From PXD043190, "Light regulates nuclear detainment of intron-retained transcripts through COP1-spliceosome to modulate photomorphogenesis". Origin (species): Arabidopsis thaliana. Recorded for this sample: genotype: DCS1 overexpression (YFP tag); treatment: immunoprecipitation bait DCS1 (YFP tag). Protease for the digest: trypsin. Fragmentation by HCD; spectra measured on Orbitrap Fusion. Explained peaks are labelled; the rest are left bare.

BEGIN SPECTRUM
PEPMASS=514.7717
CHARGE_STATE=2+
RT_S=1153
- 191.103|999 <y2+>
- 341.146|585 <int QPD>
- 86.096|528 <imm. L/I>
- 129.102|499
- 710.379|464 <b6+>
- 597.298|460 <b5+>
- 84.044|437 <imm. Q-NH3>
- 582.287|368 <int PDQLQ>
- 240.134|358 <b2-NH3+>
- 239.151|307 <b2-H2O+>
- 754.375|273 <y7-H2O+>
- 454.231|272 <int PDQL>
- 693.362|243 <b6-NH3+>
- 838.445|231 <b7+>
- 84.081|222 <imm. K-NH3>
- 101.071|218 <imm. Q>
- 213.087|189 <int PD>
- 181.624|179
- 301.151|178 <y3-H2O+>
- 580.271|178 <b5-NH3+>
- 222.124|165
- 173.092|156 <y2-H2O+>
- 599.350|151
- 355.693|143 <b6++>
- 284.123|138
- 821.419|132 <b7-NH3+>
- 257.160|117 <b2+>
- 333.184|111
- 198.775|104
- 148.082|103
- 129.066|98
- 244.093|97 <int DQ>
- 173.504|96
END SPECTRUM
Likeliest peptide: KQPDQLQTA
Confidence in the match: high
Close rivals: n/a
Mods: none | Elemental formula: C43H73N13O16 | Monoisotopic mass: 1027.5298 Da | Error: -0.9 ppm | Bond coverage: 4 of 8 | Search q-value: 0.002 | Residues whose order the peaks leave open: K1-Q2, P3-Q5, T8-A9